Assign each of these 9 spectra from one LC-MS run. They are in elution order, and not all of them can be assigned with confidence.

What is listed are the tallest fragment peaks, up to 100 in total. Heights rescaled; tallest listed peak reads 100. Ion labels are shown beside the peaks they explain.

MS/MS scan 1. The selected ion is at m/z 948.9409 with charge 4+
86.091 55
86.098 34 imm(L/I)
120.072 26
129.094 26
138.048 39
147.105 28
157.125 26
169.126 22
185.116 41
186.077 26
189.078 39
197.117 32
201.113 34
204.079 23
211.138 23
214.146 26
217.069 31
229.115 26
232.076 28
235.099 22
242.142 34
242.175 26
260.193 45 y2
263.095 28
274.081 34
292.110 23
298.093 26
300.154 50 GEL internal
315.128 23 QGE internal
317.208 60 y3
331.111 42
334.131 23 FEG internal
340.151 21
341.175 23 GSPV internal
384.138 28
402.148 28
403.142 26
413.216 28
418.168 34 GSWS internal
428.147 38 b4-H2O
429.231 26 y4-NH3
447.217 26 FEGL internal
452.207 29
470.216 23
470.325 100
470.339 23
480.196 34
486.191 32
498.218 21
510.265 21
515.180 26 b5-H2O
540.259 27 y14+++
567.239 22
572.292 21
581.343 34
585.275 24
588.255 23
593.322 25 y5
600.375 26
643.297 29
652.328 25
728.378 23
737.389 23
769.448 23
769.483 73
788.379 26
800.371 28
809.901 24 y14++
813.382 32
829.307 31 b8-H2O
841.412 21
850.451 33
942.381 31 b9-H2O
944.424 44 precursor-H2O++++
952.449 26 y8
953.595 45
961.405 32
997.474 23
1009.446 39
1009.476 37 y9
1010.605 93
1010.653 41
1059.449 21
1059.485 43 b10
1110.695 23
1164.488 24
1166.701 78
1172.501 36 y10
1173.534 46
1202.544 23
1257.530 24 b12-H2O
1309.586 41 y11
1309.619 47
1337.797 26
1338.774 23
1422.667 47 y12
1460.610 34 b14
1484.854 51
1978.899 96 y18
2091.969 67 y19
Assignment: N[+0.9840]GSWSQGELVSENALQLSEGSPVLHYGQAC[+57.0215]FEGLK [toss-up, 40%] or N[+0.9840]GSWSQGELVSENALQISEGSPVLHYGQAC[+57.0215]FEGLK [toss-up, 40%]
I/L variants: identical fragment masses.
Measured neutral mass: 3791.734 Da

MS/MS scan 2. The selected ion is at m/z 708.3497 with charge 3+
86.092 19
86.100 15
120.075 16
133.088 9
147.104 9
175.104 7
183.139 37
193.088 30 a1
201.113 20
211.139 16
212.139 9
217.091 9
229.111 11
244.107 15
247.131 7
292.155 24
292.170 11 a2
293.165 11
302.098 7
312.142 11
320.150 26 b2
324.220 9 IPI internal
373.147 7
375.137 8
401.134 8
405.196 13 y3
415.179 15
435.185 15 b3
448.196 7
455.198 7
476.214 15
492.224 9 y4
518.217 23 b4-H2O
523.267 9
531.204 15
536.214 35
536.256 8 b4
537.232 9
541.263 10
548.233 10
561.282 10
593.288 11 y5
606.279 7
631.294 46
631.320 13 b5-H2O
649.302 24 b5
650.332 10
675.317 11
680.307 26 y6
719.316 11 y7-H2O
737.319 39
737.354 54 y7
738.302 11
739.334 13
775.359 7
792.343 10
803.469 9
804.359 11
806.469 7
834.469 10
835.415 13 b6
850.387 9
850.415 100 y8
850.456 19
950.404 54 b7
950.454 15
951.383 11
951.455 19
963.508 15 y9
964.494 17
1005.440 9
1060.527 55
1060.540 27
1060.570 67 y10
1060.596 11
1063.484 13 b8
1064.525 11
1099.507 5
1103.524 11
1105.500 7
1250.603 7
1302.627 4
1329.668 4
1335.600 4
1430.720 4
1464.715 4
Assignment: [+57.0215]-YVDTLWDIPIIGSTSTER [likely, 70%]
Measured neutral mass: 2122.027 Da

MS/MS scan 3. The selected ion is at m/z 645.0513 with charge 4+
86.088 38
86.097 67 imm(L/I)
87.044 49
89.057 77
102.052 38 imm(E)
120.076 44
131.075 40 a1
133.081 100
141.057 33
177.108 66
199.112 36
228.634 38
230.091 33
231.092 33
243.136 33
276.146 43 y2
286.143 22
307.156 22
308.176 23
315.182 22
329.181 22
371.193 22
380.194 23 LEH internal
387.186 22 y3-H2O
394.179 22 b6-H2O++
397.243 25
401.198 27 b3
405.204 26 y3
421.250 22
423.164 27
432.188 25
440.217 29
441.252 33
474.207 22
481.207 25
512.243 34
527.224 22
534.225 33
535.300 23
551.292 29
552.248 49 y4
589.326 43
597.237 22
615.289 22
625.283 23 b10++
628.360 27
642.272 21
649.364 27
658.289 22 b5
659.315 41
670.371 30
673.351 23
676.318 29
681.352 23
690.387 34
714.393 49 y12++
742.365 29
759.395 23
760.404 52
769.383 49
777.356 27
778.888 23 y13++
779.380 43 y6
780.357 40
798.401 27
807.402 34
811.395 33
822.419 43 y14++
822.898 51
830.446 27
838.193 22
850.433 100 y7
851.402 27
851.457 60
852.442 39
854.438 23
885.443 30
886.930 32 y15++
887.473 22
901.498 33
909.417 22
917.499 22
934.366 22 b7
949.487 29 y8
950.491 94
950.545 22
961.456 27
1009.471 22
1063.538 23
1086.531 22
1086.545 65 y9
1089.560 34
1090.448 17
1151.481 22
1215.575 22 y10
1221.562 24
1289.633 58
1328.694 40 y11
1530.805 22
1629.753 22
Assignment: [+57.0215]-TNKPC[+57.0215]FESEVLEHVANLFEEK [toss-up, 55%] or TNK[+57.0215]PC[+57.0215]FESEVLEHVANLFEEK [long shot, 20%]
Too few site-determining ions to place the modification firmly.
Measured neutral mass: 2576.176 Da

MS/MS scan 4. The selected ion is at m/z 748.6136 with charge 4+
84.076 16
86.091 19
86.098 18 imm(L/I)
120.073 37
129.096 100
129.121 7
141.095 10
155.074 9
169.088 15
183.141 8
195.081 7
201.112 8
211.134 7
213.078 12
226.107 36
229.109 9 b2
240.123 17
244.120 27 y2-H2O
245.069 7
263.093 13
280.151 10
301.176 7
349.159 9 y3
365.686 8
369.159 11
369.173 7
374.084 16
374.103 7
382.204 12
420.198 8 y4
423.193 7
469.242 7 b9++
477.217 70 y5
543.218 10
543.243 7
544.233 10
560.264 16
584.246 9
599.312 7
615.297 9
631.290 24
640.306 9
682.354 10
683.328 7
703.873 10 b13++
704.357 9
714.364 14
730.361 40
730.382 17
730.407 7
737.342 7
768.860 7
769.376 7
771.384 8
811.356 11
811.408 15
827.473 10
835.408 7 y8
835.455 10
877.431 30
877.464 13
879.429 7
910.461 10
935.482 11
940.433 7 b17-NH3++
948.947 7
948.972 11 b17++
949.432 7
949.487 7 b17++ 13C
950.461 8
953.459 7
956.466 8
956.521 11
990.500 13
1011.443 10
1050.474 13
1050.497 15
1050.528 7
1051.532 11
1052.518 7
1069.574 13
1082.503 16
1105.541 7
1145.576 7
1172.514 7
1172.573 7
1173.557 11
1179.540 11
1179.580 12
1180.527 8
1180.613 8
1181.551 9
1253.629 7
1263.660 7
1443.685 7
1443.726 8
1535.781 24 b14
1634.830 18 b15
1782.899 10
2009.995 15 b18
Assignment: IDKPAAEPDRVVDEVFDLFVAM[+57.0215]GASDK [long shot, 35%]
Measured neutral mass: 2990.425 Da

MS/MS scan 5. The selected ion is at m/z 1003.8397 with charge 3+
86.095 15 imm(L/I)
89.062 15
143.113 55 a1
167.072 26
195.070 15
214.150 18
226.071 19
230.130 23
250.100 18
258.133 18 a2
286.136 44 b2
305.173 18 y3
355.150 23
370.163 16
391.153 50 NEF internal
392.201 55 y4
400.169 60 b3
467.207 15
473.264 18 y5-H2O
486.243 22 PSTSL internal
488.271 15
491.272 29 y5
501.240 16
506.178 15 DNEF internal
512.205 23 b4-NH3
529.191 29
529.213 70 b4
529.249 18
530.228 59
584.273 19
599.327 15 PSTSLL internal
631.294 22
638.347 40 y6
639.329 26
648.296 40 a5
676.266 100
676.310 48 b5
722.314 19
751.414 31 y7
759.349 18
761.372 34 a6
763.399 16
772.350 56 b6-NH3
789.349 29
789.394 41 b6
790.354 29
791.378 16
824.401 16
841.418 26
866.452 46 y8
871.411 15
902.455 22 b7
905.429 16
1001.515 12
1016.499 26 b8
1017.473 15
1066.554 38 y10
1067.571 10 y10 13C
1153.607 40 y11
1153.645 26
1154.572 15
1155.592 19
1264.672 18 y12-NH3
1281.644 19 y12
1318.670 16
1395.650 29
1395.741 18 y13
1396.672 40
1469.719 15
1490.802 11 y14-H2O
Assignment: [+57.0215]-IDNEFIINPSTSLLNQSSLDLFVSGTK [likely, 70%]
Measured neutral mass: 3008.497 Da

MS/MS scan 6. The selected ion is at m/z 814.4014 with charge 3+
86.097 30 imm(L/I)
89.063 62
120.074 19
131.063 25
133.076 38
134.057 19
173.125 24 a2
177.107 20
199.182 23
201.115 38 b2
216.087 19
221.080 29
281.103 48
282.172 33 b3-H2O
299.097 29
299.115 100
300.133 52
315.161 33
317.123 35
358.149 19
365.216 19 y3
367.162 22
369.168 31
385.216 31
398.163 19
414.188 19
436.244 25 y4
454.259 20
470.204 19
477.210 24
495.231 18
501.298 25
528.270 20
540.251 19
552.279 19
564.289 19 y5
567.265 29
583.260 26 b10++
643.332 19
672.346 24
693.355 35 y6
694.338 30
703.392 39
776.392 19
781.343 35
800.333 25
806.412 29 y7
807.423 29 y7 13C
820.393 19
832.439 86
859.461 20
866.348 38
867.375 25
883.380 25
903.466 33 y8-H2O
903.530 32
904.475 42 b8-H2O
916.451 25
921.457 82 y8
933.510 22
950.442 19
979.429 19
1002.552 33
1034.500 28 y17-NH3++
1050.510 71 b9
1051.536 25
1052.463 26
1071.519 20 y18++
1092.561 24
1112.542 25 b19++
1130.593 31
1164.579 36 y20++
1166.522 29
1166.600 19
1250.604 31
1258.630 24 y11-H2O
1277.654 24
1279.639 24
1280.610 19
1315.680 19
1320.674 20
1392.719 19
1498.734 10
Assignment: LSVGIEH[+57.0215]EQDLLEDLEQAFAK [toss-up, 40%] or LSVGIEHEQD[+57.0215]LLEDLEQAFAK [long shot, 10%] or LSVGIE[+57.0215]HEQDLLEDLEQAFAK [long shot, 10%] or LSVGIEHE[+57.0215]QDLLEDLEQAFAK [long shot, 10%]
Too few site-determining ions to place the modification firmly.
Measured neutral mass: 2440.182 Da

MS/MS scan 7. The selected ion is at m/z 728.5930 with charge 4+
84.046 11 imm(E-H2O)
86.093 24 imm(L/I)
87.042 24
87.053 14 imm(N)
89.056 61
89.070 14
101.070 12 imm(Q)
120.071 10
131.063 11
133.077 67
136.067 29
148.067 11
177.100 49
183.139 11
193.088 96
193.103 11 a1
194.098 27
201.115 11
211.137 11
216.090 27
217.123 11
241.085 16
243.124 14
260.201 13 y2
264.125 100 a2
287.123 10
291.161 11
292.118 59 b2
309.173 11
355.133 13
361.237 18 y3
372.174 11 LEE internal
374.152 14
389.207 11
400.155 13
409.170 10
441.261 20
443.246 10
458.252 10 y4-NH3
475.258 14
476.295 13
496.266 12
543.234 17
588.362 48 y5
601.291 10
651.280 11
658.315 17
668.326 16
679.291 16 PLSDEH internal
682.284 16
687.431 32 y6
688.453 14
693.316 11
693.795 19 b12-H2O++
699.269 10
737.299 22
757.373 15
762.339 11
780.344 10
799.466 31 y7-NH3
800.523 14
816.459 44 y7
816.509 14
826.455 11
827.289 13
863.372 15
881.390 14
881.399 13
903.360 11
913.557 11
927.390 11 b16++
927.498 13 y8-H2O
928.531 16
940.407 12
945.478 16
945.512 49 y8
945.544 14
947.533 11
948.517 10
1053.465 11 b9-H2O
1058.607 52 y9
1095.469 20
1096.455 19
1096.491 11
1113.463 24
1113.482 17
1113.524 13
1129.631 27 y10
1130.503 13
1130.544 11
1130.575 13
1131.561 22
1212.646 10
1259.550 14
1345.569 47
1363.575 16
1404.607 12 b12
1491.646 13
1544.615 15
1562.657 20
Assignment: [+57.0215]-YAPLSDEHTTMTYSQALEEVLNTLK [long shot, 35%]
Measured neutral mass: 2910.343 Da

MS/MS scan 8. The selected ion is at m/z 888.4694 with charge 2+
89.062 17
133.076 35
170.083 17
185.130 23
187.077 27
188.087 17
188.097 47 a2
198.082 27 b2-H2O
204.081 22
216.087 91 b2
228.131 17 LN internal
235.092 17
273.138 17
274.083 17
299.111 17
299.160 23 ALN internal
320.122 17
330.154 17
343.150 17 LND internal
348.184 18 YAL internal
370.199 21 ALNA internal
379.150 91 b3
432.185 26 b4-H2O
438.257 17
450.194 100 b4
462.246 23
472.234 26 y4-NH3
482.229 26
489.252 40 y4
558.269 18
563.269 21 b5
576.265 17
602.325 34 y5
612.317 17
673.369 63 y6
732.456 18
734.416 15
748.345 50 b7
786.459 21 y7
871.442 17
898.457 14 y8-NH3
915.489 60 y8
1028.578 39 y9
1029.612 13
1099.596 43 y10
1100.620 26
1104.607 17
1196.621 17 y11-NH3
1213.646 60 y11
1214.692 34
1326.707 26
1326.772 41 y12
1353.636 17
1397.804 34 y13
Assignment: [+57.0215]-SAYALNALELALNDLK [likely, 70%]
Measured neutral mass: 1774.924 Da

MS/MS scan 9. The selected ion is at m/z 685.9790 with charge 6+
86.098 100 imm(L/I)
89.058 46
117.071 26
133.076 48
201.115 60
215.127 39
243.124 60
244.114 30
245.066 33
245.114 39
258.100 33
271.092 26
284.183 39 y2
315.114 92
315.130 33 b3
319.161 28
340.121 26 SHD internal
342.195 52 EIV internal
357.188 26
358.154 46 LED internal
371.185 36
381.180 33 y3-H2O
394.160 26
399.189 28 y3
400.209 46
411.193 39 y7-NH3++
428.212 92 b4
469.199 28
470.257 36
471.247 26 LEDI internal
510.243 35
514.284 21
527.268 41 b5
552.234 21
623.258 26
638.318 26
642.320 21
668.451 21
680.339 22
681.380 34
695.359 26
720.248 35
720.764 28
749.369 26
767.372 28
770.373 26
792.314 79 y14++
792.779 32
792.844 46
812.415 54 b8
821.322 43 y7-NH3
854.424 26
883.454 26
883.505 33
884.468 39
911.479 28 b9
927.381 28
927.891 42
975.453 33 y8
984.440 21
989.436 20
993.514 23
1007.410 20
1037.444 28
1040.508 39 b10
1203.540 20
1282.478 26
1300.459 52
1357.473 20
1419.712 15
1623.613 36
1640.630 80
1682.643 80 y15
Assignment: [+57.0215]-GAEIVLDGVEYMVLELEDILGIVGSGSC[+57.0215]C[+57.0215]HTNSHDHK [long shot, 35%]
Measured neutral mass: 4109.830 Da

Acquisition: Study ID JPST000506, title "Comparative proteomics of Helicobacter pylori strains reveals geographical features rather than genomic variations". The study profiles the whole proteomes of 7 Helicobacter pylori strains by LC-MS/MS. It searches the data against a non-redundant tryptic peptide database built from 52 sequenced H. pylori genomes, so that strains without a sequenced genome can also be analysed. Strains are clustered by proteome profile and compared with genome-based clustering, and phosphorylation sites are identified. Digest: trypsin.